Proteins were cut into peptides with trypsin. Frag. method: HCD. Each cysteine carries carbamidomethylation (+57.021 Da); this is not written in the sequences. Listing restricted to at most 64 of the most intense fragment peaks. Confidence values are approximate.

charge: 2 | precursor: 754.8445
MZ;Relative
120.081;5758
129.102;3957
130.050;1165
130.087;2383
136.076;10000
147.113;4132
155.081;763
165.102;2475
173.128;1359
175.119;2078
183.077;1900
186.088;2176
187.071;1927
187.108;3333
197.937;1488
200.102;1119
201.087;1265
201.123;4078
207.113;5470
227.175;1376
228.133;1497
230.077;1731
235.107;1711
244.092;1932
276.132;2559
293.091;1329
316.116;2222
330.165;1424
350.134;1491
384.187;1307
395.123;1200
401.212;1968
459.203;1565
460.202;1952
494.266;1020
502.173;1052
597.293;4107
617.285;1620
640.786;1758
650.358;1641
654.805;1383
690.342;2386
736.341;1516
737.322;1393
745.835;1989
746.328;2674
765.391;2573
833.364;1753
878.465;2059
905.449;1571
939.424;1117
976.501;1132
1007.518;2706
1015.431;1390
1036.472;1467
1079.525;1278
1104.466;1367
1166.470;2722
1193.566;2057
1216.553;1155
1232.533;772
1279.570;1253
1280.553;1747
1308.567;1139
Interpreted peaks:
129.10 y1-H2O
130.05 b1
130.09 y1-NH3
136.08 imm. Y
147.11 y1
183.08 b2-H2O
201.09 b2
244.09 ADG internal
316.12 b3
494.27 y4
502.17 b5
597.29 y10++
650.36 y5
654.81 y11++
745.84 precursor-H2O++
746.33 precursor-NH3++
765.39 y6
878.47 y7
1007.52 y8
1015.43 b9
1193.57 y10
Putative peptide: [+42.0106]-SADGEEIDRPSYK (confidence 0.99)
Elemental formula: C63H97N17O26; Theoretical neutral mass: 1507.6791 Da; Matched intensity: 40%; Cleavages seen: 9 of 12; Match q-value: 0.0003